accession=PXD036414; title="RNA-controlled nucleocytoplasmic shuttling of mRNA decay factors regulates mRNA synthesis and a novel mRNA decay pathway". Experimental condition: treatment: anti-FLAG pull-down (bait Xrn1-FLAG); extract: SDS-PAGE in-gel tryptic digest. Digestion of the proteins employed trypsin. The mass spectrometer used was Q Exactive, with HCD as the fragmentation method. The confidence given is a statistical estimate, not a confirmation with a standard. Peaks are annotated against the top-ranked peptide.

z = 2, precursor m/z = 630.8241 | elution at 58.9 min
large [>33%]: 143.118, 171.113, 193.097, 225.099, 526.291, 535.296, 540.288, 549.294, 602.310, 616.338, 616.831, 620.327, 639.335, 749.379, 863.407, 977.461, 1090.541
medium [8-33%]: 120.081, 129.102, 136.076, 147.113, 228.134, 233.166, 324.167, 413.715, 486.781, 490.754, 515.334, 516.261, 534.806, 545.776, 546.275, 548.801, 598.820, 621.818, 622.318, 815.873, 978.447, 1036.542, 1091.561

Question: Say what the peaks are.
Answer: y1 +K 147.113, y6 620.327, y7 +E 749.379, y8 +N 863.407, y9 +N 977.461, y10 +L 1090.541, y10++ 545.776, b2 +AV 171.113, y1-H2O 129.102, y5-NH3 516.261, y6-H2O 602.310, a2 143.118, parent-H2O++ 621.818, parent-NH3++ 622.318, y10++ isotope 546.275

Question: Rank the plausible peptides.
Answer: AVLNNESTDAVK
Estimated probability: 0.99

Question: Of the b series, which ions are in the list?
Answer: b2.

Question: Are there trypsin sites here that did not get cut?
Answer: None present.

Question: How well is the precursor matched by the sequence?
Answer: Calculated m/z: 630.8251; error: -1.7 ppm.